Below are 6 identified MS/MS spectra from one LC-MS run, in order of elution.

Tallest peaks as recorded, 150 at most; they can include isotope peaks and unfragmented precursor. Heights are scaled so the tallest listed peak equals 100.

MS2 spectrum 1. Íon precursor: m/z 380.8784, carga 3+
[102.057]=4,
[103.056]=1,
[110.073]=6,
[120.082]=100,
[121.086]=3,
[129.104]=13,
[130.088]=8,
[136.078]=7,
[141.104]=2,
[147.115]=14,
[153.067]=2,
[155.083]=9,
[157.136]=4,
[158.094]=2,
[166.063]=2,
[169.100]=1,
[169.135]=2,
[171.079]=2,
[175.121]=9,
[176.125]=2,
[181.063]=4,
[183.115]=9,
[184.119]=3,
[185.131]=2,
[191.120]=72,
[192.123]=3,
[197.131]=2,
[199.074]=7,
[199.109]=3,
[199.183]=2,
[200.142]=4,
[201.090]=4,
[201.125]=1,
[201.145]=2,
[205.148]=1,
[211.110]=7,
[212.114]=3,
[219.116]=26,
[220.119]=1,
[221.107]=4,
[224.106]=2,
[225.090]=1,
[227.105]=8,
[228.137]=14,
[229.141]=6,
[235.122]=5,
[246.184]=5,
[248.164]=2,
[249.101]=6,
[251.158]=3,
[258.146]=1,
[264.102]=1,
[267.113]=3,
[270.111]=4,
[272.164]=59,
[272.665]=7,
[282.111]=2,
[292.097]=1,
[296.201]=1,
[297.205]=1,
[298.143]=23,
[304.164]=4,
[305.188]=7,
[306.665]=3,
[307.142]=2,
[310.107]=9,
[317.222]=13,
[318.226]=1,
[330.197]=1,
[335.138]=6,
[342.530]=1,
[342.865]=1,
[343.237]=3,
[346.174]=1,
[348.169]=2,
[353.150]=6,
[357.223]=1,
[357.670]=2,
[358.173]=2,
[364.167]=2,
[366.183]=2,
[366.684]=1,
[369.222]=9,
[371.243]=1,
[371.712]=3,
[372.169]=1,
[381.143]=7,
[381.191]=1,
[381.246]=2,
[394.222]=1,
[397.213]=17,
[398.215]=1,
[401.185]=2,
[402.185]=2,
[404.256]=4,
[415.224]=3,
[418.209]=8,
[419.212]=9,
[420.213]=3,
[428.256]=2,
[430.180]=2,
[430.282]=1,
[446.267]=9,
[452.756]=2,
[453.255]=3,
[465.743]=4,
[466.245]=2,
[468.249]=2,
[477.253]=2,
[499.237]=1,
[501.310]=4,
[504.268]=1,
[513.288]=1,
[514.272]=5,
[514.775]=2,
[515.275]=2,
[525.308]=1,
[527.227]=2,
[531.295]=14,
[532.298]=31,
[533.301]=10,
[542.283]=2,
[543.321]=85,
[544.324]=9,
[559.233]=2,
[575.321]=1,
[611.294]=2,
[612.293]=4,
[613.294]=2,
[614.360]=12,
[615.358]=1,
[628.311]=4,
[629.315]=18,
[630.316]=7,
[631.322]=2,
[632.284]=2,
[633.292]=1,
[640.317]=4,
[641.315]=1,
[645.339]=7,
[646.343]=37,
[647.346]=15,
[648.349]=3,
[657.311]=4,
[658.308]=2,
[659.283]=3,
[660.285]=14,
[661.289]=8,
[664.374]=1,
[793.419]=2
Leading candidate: LPHEYPVGTK 90%
Interpreted peaks: 147.115 is y1, 248.164 is y2, 305.188 is y3, 404.256 is y4, 501.310 is y5, 251.158 is y5^2+, 664.374 is y6, 793.419 is y7, 397.213 is y7^2+, 465.743 is y8^2+, 514.272 is y9^2+, 477.253 is b4, 640.317 is b5, 129.104 is y1-H2O, 130.088 is y1-NH3, 330.197 is b3-H2O, 102.057 is E immonium, 110.073 is H immonium, 136.078 is Y immonium, 466.245 is y8^2+ 13C, 514.775 is y9^2+ 13C, 515.275 is y9^2+ 13C2, 641.315 is b5 13C
Probable co-eluting peptide: FAPEAVK (2+), giving 219.116 is b2, 246.184 is y2, 317.222 is y3, 446.267 is y4, 543.321 is y5, 614.360 is y6

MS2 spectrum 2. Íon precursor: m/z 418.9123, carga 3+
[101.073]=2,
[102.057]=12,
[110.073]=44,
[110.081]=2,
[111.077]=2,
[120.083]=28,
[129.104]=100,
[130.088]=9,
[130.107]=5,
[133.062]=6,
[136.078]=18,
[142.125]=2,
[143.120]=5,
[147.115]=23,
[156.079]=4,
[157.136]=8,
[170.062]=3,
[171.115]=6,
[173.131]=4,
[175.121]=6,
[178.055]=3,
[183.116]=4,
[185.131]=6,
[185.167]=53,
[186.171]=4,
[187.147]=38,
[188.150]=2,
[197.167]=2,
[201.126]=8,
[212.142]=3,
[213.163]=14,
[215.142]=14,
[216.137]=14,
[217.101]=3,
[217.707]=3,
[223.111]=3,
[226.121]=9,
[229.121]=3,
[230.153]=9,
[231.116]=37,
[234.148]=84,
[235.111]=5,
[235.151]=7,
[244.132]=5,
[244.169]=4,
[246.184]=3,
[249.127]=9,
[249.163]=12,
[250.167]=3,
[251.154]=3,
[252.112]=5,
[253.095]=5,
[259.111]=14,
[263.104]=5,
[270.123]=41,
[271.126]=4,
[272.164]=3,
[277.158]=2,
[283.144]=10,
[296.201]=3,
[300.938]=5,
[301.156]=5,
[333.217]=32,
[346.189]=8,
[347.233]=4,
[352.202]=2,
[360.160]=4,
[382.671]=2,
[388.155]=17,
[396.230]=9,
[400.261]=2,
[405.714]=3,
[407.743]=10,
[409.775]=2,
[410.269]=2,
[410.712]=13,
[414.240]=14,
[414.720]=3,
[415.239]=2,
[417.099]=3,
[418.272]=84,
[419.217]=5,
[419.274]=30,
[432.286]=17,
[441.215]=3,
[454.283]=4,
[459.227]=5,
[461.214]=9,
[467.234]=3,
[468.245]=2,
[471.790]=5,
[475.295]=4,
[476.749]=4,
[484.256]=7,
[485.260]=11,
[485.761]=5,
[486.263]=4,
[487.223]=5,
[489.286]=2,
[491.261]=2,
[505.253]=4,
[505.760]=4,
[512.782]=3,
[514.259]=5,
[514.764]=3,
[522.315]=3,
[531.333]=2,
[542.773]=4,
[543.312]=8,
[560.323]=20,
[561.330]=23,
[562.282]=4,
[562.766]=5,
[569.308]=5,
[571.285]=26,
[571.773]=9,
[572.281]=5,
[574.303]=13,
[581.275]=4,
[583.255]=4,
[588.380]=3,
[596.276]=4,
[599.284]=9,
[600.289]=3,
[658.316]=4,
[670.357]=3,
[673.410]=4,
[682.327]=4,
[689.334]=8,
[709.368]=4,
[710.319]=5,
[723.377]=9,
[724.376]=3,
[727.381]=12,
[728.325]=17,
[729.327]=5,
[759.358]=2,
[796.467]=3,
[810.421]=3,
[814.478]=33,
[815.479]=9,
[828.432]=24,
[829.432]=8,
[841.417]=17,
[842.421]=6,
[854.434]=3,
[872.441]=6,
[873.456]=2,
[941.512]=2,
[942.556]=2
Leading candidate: IVTLTGTDAHVK 99%
Interpreted peaks: 147.115 is y1, 246.184 is y2, 454.283 is y4, 569.308 is y5, 670.357 is y6, 727.381 is y7, 828.432 is y8, 414.720 is y8^2+, 941.512 is y9, 213.163 is b2, 129.104 is y1-H2O, 130.088 is y1-NH3, 709.368 is y7-H2O, 810.421 is y8-H2O, 405.714 is y8-H2O^2+, 512.782 is y10-H2O^2+, 296.201 is b3-H2O, 185.167 is a2, 110.073 is H immonium, 111.077 is H immonium 13C, 130.107 is y1-H2O 13C, 186.171 is a2 13C, 829.432 is y8 13C
Probable co-eluting peptide: LGDKLEDTIHN (3+), giving 133.062 is y1, 171.115 is b2, 270.123 is y2, 414.240 is b4, 484.256 is y4, 599.284 is y5, 728.325 is y6, 841.417 is y7

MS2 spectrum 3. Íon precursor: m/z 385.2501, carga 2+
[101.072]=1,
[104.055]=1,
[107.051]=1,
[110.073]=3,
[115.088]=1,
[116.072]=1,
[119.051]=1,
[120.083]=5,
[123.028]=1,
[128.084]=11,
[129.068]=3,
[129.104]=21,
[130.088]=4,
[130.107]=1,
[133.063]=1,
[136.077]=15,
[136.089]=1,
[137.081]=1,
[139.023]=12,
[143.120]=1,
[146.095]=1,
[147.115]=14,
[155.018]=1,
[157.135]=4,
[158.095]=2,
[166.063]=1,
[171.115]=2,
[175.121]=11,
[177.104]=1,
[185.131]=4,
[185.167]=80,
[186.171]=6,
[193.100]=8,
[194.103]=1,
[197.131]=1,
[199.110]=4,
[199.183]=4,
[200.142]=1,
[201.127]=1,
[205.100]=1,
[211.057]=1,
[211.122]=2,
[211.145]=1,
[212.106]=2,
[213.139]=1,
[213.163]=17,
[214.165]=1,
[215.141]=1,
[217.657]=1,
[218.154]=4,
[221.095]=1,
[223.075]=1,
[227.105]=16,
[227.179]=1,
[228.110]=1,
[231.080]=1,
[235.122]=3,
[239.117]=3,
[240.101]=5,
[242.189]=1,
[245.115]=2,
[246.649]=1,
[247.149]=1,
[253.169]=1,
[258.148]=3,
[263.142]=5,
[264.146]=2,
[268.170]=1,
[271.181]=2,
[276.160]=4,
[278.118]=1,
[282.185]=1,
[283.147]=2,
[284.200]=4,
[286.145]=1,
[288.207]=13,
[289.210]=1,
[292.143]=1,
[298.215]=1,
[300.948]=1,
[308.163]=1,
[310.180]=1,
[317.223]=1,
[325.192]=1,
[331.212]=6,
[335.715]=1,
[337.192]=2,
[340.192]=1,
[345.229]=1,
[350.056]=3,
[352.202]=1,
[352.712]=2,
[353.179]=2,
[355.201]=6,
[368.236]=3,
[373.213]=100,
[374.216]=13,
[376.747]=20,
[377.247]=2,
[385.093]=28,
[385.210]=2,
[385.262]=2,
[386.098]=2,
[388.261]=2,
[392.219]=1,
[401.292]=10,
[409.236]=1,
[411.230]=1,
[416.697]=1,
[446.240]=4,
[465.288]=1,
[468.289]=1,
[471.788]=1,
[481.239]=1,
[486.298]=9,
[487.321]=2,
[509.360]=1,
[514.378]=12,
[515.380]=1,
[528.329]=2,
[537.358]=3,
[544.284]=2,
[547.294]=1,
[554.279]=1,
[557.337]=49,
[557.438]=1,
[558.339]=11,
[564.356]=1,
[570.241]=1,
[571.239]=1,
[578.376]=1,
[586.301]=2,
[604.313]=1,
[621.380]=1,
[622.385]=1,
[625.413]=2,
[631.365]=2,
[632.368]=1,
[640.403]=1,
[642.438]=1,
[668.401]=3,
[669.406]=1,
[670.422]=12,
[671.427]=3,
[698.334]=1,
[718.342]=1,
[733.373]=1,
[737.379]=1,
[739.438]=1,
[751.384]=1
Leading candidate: VIALPEK 99%
Interpreted peaks: 147.115 is y1, 276.160 is y2, 373.213 is y3, 486.298 is y4, 557.337 is y5, 670.422 is y6, 335.715 is y6^2+, 213.163 is b2, 284.200 is b3, 129.104 is y1-H2O, 130.088 is y1-NH3, 258.148 is y2-H2O, 355.201 is y3-H2O, 468.289 is y4-H2O, 185.167 is a2, 157.135 is IA-CO internal, 185.131 is IA internal, 199.110 is PE-CO internal, 211.145 is LP internal, 227.105 is PE internal, 282.185 is ALP internal, 298.215 is IAL internal, 340.192 is LPE internal, 411.230 is ALPE internal, 130.107 is y1-H2O 13C, 186.171 is a2 13C, 214.165 is b2 13C, 228.110 is PE internal 13C, 374.216 is y3 13C, 558.339 is y5 13C, 671.427 is y6 13C
Probable co-eluting peptide: VLRPAMVAVAK (3+), giving 218.154 is y2, 317.223 is y3, 388.261 is y4, 537.358 is b5, 668.401 is b6

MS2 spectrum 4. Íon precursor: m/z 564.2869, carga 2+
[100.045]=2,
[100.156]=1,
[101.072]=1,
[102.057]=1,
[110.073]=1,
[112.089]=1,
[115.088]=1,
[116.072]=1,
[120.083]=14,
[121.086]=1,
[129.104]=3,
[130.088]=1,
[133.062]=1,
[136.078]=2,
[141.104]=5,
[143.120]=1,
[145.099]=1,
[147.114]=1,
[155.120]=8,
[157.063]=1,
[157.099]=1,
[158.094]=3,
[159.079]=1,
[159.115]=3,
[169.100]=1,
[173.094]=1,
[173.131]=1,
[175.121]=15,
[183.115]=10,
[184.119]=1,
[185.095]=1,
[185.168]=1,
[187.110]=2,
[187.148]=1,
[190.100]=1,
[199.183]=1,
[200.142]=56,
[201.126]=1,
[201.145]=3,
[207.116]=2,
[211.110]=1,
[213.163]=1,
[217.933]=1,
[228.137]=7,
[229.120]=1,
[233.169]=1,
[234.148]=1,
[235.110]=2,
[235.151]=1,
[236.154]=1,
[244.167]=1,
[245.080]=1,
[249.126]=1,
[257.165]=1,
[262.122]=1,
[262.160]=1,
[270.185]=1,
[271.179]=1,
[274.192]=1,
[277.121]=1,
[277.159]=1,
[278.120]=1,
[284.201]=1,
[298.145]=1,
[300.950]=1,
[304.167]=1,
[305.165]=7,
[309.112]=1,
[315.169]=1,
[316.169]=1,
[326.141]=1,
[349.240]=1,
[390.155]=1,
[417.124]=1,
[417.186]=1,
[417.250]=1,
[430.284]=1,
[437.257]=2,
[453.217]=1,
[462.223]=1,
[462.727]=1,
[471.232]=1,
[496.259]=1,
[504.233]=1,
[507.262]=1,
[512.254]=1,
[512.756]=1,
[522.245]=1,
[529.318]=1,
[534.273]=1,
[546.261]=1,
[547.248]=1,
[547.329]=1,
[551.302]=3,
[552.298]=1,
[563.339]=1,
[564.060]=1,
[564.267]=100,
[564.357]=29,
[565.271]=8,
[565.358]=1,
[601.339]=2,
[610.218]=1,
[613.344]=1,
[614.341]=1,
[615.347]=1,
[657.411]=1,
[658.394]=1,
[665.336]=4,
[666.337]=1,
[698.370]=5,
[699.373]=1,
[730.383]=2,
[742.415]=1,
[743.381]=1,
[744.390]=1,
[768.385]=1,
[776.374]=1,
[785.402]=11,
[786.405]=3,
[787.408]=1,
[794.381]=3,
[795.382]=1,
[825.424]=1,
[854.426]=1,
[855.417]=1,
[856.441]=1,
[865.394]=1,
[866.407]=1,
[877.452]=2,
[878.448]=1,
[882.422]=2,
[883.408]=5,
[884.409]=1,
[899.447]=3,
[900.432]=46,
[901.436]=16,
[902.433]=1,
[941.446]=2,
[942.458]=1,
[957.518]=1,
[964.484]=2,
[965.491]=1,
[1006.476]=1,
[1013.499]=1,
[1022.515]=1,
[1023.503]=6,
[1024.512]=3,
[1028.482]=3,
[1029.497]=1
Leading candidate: VSFETM[Oxidation]LER 90%
Interpreted peaks: 175.121 is y1, 304.167 is y2, 417.250 is y3, 665.336 is y5, 794.381 is y6, 941.446 is y7, 471.232 is y7^2+, 1028.482 is y8, 187.110 is b2, 158.094 is y1-NH3, 601.339 is y5-CH4SO, 730.383 is y6-CH4SO, 776.374 is y6-H2O, 877.452 is y7-CH4SO, 462.223 is y7-H2O^2+, 964.484 is y8-CH4SO, 169.100 is b2-H2O, 316.169 is b3-H2O, 546.261 is b5-H2O, 159.115 is a2, 102.057 is E immonium, 112.089 is R-NH3 immonium, 120.083 is F immonium, 121.086 is F immonium 13C, 462.727 is y7-H2O^2+ 13C, 666.337 is y5 13C, 795.382 is y6 13C, 878.448 is y7-CH4SO 13C, 965.491 is y8-CH4SO 13C
Probable co-eluting peptide: NINSFNYVR (2+), giving 228.137 is b2, 274.192 is y2, 437.257 is y3, 551.302 is y4, 698.370 is y5, 785.402 is y6, 899.447 is y7

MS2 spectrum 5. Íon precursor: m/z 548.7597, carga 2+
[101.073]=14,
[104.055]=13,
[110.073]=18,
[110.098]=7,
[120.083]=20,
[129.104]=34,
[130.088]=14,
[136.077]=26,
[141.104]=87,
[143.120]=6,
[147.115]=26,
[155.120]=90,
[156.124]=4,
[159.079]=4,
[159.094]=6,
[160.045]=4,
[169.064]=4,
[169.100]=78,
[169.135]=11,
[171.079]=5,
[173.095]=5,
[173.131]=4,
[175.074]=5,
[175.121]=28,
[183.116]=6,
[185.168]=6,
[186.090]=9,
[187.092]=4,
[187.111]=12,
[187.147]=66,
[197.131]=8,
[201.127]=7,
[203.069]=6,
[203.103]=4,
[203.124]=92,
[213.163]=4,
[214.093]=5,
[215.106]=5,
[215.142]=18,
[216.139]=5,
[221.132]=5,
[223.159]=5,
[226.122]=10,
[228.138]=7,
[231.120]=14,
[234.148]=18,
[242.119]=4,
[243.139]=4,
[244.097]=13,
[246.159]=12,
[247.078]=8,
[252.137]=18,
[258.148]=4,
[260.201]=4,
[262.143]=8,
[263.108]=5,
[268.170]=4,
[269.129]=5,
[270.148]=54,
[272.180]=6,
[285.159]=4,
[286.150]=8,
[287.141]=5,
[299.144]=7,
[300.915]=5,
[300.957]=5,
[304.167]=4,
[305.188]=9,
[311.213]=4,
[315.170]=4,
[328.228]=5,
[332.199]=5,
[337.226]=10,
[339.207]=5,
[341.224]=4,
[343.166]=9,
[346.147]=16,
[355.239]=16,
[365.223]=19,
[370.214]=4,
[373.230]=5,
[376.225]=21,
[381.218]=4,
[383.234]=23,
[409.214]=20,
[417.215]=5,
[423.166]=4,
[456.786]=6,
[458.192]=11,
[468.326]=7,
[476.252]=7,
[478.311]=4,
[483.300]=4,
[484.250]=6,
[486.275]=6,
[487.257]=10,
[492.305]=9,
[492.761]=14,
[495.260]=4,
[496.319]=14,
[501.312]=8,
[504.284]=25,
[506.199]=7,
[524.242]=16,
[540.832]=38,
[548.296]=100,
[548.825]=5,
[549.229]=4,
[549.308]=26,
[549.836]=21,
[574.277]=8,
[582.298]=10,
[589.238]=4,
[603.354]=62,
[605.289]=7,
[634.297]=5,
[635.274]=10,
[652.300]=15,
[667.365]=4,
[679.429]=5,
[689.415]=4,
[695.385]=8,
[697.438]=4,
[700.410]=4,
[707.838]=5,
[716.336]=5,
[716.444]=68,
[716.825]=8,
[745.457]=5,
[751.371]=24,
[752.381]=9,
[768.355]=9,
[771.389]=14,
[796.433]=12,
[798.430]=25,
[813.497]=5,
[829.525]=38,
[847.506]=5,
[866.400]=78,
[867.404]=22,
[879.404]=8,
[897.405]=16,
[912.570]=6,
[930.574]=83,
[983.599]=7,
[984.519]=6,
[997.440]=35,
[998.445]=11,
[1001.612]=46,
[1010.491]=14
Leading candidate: VMDVQDFDK 99%
Interpreted peaks: 147.115 is y1, 262.143 is y2, 409.214 is y3, 524.242 is y4, 652.300 is y5, 751.371 is y6, 866.400 is y7, 997.440 is y8, 231.120 is b2, 346.147 is b3, 129.104 is y1-H2O, 130.088 is y1-NH3, 634.297 is y5-H2O, 635.274 is y5-NH3, 203.124 is a2, 343.166 is DVQ internal, 458.192 is DVQD internal, 101.073 is Q immonium, 104.055 is M immonium, 120.083 is F immonium, 752.381 is y6 13C, 867.404 is y7 13C, 998.445 is y8 13C

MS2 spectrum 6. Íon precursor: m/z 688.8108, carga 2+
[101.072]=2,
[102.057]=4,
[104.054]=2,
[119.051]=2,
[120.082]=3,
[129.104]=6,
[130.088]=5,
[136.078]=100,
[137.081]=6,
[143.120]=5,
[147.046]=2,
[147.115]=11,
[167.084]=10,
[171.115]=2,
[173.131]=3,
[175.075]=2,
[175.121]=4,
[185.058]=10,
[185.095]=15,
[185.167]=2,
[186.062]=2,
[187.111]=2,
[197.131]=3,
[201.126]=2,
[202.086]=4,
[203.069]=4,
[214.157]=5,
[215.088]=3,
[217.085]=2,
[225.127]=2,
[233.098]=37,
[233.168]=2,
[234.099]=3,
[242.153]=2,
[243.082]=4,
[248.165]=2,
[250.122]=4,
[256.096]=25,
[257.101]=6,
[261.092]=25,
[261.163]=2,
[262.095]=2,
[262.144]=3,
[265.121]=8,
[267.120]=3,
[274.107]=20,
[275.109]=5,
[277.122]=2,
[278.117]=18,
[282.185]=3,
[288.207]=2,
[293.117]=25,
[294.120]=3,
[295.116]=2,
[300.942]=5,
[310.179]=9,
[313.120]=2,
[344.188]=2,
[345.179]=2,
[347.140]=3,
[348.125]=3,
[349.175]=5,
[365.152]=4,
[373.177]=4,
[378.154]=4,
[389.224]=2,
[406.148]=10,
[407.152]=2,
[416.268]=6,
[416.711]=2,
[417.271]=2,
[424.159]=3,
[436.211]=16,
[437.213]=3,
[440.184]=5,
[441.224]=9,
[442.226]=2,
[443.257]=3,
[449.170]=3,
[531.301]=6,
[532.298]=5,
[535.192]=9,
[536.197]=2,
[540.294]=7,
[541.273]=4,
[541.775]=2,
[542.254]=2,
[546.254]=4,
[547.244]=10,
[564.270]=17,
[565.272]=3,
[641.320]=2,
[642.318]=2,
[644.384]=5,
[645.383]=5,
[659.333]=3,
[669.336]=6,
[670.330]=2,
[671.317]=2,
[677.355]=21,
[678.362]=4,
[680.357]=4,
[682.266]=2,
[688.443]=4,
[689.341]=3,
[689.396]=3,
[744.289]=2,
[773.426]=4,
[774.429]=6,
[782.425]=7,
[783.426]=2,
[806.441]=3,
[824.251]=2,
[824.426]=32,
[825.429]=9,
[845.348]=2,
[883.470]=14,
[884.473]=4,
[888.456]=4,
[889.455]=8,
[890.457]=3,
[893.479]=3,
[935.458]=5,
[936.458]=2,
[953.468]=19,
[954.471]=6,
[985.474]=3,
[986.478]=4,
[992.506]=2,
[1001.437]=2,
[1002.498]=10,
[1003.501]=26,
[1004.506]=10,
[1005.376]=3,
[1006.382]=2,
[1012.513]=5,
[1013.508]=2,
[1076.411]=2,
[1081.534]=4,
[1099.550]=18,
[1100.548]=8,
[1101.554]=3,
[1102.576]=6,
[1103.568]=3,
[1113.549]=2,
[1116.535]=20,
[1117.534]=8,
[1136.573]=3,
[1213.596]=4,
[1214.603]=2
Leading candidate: EMYEFIQSSDK 90%
Interpreted peaks: 147.115 is y1, 262.144 is y2, 349.175 is y3, 436.211 is y4, 564.270 is y5, 677.355 is y6, 824.426 is y7, 953.468 is y8, 1116.535 is y9, 261.092 is b2, 424.159 is b3, 129.104 is y1-H2O, 130.088 is y1-NH3, 546.254 is y5-H2O, 547.244 is y5-NH3, 935.458 is y8-H2O, 243.082 is b2-H2O, 406.148 is b3-H2O, 535.192 is b4-H2O, 682.266 is b5-H2O, 102.057 is a1, 233.098 is a2, 175.075 is SS internal, 185.058 is SD-H2O internal, 203.069 is SD internal, 214.157 is IQ-CO internal, 233.168 is FI-CO internal, 242.153 is IQ internal, 261.163 is FI internal, 265.121 is YE-CO internal, 267.120 is MY-CO internal, 277.122 is EF internal, 293.117 is YE internal, 295.116 is MY internal, 389.224 is FIQ internal, 440.184 is YEF internal, 101.072 is Q immonium, 104.054 is M immonium, 120.082 is F immonium, 136.078 is Y immonium, 137.081 is Y immonium 13C, 186.062 is SD-H2O internal 13C, 234.099 is a2 13C, 262.095 is b2 13C, 294.120 is YE internal 13C, 407.152 is b3-H2O 13C, 437.213 is y4 13C, 536.197 is b4-H2O 13C, 565.272 is y5 13C, 678.362 is y6 13C, 825.429 is y7 13C, 936.458 is y8-H2O 13C, 954.471 is y8 13C, 1117.534 is y9 13C
Probable co-eluting peptide: YNSETLEVMYK (2+), giving 278.117 is b2, 310.179 is y2, 365.152 is b3, 441.224 is y3, 540.294 is y4, 669.336 is y5, 782.425 is y6, 883.470 is y7, 1012.513 is y8, 1099.550 is y9, 1213.596 is y10

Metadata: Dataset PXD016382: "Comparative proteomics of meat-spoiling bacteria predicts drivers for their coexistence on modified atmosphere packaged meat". Experimental condition: material: bacterial cells; medium: meat simulation medium; time: exponential growth phase. Protease used: trypsin. The measurements used Q Exactive HF-X as the mass spectrometer and HCD for fragmentation.